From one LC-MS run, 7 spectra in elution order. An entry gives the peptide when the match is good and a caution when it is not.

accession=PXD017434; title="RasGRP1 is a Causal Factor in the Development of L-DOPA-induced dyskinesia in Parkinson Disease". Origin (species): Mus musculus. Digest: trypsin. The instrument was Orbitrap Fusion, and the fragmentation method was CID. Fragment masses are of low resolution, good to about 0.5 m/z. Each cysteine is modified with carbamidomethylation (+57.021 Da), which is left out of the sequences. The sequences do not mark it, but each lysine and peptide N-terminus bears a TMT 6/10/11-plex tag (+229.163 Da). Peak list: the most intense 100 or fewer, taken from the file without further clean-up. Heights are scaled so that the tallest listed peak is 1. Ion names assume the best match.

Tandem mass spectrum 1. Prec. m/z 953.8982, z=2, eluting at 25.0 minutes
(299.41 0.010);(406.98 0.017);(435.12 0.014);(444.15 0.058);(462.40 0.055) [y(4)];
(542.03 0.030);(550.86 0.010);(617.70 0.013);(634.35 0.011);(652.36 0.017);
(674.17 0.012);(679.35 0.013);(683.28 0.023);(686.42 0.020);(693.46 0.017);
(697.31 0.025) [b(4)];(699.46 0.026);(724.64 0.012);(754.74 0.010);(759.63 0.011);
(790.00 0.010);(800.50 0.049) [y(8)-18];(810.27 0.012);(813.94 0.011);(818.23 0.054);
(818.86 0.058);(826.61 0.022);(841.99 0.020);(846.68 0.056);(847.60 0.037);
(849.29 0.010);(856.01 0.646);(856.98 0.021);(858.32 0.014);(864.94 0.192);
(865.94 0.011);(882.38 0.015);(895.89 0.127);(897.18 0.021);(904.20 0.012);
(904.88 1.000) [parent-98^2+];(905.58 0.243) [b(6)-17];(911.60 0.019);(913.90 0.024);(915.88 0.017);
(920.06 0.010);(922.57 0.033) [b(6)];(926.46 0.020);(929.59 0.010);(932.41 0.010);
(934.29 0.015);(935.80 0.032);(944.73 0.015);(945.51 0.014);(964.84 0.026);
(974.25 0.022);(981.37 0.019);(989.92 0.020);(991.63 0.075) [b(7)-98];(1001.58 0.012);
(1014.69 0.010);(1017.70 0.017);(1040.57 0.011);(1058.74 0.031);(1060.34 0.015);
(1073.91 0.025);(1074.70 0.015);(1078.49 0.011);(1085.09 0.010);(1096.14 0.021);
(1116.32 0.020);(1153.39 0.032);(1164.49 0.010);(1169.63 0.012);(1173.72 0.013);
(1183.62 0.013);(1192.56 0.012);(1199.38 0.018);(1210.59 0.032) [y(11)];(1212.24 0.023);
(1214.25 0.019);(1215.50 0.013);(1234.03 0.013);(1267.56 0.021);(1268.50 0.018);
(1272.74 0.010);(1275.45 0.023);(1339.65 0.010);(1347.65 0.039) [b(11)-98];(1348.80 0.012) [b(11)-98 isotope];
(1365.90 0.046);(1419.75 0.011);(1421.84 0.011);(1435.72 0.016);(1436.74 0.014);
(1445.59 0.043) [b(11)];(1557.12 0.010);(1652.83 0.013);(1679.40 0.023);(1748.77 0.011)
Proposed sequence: SGS[Phospho]RPQS[Phospho]PSGDAESR
P(correct): 0.30
Not ruled out: S[Phospho]GSRPQS[Phospho]PSGDAESR (prob. 0.20); SGS[Phospho]RPQSPSGDAES[Phospho]R (prob. 0.15); SGSRPQS[Phospho]PSGDAES[Phospho]R (prob. 0.10); another sequence or form (prob. 0.25)
Positional isomers that this scan does not fully resolve.

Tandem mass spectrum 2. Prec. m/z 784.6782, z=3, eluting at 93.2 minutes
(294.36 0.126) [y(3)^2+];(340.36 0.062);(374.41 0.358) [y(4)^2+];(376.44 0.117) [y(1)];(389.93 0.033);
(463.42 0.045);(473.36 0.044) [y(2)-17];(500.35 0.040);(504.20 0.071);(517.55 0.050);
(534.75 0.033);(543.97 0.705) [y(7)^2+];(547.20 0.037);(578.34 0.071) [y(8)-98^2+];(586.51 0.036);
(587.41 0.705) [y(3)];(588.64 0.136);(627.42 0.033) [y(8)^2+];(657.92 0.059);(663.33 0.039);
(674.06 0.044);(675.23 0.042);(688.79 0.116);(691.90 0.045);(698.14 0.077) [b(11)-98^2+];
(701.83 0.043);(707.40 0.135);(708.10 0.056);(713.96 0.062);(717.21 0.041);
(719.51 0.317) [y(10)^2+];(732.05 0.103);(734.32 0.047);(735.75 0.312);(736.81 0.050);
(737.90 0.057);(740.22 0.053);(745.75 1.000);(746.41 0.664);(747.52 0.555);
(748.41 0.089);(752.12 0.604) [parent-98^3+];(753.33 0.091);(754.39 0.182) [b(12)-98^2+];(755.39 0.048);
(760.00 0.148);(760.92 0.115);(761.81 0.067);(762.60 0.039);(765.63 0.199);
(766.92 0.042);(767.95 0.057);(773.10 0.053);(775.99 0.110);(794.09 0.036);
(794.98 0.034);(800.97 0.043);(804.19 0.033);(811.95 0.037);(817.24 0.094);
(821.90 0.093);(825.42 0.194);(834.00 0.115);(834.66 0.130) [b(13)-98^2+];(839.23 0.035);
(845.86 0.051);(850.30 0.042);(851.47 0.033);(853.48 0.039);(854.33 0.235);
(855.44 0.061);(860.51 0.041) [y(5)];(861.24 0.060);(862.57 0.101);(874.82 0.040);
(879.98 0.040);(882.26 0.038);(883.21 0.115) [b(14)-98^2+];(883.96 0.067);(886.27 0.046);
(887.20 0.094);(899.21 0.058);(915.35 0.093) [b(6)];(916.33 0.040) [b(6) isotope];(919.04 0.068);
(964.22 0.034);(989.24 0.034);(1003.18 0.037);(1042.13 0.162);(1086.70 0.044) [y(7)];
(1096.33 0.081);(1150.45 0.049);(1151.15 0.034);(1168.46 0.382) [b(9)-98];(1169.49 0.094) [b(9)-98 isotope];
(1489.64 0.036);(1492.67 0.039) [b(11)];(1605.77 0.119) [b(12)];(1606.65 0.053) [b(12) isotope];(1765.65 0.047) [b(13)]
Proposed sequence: SETS[Phospho]SNPSS[Phospho]PEICPNK
P(correct): 0.55
Not ruled out: SETSS[Phospho]NPSS[Phospho]PEICPNK (prob. 0.35)
Positional isomers that this scan does not fully resolve.

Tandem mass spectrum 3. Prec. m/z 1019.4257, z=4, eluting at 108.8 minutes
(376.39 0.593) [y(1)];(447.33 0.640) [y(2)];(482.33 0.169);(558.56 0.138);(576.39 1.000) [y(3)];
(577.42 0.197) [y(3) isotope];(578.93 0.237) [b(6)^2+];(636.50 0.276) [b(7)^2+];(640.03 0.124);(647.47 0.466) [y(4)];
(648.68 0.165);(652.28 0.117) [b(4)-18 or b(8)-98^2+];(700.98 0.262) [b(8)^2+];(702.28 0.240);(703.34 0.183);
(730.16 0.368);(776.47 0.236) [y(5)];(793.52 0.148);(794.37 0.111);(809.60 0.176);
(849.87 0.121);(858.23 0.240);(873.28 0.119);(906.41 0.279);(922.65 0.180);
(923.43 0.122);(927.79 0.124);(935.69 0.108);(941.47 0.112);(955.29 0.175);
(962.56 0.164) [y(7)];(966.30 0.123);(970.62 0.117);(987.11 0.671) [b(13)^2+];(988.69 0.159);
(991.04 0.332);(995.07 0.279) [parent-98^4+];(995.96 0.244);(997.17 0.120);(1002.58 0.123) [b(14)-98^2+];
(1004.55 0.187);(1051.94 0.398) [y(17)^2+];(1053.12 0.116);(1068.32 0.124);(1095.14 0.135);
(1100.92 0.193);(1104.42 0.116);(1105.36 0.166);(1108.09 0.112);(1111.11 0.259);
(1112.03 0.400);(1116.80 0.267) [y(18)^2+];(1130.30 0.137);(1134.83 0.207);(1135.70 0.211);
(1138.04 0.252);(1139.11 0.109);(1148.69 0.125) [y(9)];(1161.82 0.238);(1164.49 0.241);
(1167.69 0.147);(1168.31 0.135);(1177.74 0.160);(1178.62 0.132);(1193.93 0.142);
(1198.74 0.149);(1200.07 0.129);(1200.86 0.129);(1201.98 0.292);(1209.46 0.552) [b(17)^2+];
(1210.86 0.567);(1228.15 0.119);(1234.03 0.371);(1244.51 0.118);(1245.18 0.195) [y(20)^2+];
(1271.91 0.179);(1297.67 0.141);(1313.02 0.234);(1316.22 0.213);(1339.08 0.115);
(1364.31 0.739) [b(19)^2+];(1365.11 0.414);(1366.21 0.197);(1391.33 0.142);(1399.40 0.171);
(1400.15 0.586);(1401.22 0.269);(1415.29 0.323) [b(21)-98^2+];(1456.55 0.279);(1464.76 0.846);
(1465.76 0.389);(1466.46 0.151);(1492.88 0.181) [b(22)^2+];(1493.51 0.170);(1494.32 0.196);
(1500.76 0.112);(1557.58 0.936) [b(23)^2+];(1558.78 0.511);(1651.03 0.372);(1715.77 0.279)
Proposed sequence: EGS[Phospho]SEKDEGEQEEEEGET[Phospho]EAEGEGEEAEAK
P(correct): 0.45
Not ruled out: EGSS[Phospho]EKDEGEQEEEEGET[Phospho]EAEGEGEEAEAK (prob. 0.45)
Positional isomers that this scan does not fully resolve.

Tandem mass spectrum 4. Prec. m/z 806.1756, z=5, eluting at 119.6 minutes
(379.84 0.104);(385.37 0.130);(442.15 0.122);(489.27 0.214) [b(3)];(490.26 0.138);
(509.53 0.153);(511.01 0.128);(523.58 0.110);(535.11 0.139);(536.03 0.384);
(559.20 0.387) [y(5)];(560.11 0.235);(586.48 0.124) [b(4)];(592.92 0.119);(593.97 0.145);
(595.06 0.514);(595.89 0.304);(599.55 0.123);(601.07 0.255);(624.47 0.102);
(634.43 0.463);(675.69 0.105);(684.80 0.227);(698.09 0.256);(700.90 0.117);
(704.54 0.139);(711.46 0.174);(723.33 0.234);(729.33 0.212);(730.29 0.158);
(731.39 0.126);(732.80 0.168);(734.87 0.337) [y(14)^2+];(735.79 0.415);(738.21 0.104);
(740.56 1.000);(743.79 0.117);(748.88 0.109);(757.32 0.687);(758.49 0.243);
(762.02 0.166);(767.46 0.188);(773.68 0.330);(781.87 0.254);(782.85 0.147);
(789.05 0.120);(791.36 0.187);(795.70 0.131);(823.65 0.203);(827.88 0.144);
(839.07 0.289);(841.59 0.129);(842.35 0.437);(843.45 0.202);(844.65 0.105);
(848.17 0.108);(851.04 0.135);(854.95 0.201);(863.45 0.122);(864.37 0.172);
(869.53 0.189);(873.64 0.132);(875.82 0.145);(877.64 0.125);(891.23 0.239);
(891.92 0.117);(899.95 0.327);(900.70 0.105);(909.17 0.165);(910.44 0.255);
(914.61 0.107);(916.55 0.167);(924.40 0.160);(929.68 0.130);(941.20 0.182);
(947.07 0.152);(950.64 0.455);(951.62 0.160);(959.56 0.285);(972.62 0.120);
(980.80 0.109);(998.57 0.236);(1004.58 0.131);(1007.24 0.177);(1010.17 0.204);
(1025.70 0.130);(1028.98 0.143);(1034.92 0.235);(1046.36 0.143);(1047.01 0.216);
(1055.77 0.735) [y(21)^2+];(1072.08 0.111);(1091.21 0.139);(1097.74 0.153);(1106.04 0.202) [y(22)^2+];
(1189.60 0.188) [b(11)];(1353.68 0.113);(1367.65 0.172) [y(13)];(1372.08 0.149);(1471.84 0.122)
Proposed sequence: SATPATDGSATPATDGSVTPATDGSITPATDGSVT[Phospho]PATDR
P(correct): 0.85
Not ruled out: another sequence or form (prob. 0.15)

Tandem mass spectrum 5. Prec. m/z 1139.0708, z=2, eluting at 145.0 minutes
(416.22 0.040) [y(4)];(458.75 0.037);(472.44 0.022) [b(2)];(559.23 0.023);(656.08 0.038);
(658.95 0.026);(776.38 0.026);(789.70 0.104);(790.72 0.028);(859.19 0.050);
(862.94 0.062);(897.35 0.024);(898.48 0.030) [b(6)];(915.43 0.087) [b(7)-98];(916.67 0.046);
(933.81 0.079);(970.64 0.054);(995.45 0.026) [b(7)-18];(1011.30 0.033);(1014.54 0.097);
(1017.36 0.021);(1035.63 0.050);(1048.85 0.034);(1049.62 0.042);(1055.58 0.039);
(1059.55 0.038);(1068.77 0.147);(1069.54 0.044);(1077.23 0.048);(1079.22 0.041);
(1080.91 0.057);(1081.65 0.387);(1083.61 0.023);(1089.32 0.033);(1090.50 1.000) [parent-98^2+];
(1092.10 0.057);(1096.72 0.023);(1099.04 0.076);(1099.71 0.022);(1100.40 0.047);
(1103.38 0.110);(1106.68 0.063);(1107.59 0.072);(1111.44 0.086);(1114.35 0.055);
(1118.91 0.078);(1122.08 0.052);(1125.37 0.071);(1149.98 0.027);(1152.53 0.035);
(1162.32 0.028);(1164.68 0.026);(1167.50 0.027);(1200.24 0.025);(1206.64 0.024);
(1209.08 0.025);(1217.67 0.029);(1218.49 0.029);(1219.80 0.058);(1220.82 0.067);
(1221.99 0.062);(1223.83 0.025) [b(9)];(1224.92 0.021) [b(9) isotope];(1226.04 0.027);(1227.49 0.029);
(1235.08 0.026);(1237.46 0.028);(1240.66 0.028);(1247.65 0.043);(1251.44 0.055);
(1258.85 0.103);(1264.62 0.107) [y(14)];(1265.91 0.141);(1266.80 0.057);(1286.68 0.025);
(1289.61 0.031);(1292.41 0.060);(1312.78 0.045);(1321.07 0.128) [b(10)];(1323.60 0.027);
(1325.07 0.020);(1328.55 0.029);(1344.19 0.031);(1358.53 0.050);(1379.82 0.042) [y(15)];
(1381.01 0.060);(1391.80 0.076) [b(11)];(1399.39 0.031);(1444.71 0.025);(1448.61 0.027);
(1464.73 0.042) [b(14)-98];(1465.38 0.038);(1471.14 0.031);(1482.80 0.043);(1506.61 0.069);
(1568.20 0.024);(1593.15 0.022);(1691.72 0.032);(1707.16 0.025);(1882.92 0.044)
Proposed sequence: LEAS[Phospho]TSDPLPAGGGSVLPGSR
P(correct): 0.50
Not ruled out: LEASTS[Phospho]DPLPAGGGSVLPGSR (prob. 0.35); LEAST[Phospho]SDPLPAGGGSVLPGSR (prob. 0.15)
Positional isomers that this scan does not fully resolve.

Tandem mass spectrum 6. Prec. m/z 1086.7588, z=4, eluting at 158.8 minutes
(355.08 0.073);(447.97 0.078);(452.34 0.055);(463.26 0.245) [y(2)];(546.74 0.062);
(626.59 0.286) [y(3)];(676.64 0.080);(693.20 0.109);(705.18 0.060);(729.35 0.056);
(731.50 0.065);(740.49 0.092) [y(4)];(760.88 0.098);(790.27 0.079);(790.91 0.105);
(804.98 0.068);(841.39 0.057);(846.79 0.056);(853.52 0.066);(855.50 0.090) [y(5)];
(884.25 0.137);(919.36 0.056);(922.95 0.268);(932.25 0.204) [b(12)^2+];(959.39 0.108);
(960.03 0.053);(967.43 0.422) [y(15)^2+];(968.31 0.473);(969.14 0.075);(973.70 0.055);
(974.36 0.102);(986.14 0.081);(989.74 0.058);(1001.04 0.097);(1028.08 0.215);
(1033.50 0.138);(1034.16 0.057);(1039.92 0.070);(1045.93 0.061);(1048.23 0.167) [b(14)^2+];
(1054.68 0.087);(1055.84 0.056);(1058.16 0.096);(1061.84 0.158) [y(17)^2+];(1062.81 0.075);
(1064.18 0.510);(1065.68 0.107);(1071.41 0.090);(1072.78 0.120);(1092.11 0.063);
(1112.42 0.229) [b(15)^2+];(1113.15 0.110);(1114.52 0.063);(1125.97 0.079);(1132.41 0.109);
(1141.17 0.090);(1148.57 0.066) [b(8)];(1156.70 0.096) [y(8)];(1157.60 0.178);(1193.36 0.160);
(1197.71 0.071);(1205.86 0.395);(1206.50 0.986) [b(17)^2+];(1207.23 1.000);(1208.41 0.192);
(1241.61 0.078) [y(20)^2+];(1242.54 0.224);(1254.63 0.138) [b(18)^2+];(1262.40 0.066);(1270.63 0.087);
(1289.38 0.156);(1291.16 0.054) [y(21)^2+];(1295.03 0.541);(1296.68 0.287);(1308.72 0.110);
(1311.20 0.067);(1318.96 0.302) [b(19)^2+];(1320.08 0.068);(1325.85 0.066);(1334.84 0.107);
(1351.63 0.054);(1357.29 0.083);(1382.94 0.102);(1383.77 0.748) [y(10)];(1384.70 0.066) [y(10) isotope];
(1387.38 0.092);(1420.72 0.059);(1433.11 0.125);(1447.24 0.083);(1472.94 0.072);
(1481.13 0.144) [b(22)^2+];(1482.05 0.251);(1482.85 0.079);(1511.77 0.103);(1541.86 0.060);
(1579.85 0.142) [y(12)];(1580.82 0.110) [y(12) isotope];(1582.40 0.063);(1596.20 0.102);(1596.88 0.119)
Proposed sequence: Y[Phospho]VSSDGTEKEEVTMQGMPQEPVNIEDGDNYSK
P(correct): 0.45
Not ruled out: YVS[Phospho]SDGTEKEEVTMQGMPQEPVNIEDGDNYSK (prob. 0.25); YVSS[Phospho]DGTEKEEVTMQGMPQEPVNIEDGDNYSK (prob. 0.20); YVSSDGT[Phospho]EKEEVTMQGMPQEPVNIEDGDNYSK (prob. 0.05)
Positional isomers that this scan does not fully resolve.

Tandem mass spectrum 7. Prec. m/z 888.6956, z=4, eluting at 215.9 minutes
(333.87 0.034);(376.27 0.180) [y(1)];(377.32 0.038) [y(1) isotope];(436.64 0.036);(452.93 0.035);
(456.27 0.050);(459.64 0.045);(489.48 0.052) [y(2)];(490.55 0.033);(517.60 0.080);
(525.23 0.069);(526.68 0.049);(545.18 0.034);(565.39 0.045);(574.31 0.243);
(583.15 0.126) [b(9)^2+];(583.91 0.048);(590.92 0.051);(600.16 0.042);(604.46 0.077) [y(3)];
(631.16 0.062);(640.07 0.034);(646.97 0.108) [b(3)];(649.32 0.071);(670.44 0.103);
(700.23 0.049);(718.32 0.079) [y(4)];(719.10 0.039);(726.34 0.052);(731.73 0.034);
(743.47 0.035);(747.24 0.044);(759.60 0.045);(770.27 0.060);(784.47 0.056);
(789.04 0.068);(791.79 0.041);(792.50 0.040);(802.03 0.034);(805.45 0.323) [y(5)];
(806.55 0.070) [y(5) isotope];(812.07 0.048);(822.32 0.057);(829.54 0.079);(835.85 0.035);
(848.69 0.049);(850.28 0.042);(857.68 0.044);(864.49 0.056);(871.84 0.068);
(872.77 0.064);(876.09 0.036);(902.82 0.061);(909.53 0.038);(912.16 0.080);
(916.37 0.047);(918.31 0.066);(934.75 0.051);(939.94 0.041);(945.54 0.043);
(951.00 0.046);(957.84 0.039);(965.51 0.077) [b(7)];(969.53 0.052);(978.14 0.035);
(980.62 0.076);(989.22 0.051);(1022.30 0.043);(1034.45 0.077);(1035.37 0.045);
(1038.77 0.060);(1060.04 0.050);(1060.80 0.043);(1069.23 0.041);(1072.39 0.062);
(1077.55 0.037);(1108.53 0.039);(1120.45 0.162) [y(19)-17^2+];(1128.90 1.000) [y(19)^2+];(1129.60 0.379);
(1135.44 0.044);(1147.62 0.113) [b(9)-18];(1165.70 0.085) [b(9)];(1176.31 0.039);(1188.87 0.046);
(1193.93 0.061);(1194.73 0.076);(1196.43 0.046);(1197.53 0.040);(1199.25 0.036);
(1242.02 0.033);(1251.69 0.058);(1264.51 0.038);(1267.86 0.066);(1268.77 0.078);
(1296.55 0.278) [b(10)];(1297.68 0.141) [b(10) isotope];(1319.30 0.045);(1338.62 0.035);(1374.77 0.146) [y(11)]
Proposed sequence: SY[Phospho]SSSSGSLMPSLENLDLSQVAAISNDLK
P(correct): 0.60
Not ruled out: S[Phospho]YSSSSGSLMPSLENLDLSQVAAISNDLK (prob. 0.10); SYS[Phospho]SSSGSLMPSLENLDLSQVAAISNDLK (prob. 0.05); SYSSS[Phospho]SGSLMPSLENLDLSQVAAISNDLK (prob. 0.05); another sequence or form (prob. 0.20)
Positional isomers that this scan does not fully resolve.